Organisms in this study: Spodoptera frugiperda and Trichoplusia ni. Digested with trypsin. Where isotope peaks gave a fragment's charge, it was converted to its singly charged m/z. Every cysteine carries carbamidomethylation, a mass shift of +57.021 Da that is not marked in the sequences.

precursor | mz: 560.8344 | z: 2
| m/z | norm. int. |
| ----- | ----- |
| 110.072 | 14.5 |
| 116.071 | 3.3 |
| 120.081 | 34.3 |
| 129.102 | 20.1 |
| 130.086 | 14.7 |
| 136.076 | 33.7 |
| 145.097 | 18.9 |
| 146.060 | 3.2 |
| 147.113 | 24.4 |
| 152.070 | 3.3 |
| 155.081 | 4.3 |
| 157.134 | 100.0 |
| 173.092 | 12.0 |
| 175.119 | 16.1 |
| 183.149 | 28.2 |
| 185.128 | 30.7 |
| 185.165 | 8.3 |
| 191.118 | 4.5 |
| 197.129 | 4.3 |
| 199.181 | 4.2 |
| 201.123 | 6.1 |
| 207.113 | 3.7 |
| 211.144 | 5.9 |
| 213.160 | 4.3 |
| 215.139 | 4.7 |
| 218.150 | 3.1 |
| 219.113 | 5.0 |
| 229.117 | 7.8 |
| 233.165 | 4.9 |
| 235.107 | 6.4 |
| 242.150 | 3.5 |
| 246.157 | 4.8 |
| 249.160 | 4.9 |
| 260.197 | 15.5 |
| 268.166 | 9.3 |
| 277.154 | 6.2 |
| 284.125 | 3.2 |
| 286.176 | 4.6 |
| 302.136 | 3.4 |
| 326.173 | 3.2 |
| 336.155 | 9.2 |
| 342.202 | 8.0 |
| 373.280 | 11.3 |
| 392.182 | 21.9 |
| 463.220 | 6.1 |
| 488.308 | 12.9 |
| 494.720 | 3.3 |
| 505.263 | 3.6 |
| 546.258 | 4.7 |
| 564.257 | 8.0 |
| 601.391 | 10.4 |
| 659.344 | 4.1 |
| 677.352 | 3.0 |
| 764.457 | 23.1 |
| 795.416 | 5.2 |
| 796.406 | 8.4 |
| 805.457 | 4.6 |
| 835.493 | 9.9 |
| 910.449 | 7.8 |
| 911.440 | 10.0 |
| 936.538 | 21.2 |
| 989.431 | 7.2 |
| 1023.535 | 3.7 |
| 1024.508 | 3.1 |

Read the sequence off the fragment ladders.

Taking the precursor at m/z 560.8344 with its charge of 2+, we get a neutral mass of 1119.654 Da.

The y-ion series, read from the C-terminus, with a start of 19.018 (water plus a proton):
y1 147.113: +128.095 = K
y2 260.197: +113.084 = L/I
y3 373.280: +113.083 = L/I
y4 488.308: +115.028 = D
y5 601.391: +113.083 = L/I
y6 764.457: +163.066 = Y
y7 835.493: +71.036 = A
y8 936.538: +101.045 = T
Gap between the last y ion and the whole peptide (MH+): 184.12 = a gap that could be A + L/I

The b-ion series, read from the N-terminus, with a start of 1.007 (one proton):
b2 185.128: +184.121 = a gap that could be A + L/I
b3 286.176: +101.048 = T

Putting the steps together: <gap 184.121>TAYLDLLK. This is not a full sequence. Each L may be isoleucine.

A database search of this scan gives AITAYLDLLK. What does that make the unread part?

- AI: calculated 184.121, observed 184.121
Total: 1119.654 Da calculated, 1119.654 Da from the precursor.

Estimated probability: 0.99
Fragment annotation:
129.102  y(1)-H2O
130.086  y(1)-NH3
136.076  Y immonium
145.097  internal TA-CO
147.113  y(1)
155.081  internal TA-H2O
157.134  a(2)
173.092  internal TA
185.128  b(2)
197.129  internal IT-H2O
201.123  internal LD-CO
207.113  internal AY-CO
215.139  internal IT
229.117  internal LD
235.107  internal AY
249.160  internal YL-CO
260.197  y(2)
268.166  b(3)-H2O
277.154  internal YL
286.176  b(3)
336.155  internal TAY
342.202  internal LDL
373.280  y(3)
392.182  internal YLD
463.220  internal AYLD
488.308  y(4)
505.263  internal YLDL
601.391  y(5)
764.457  y(6)
835.493  y(7)
936.538  y(8)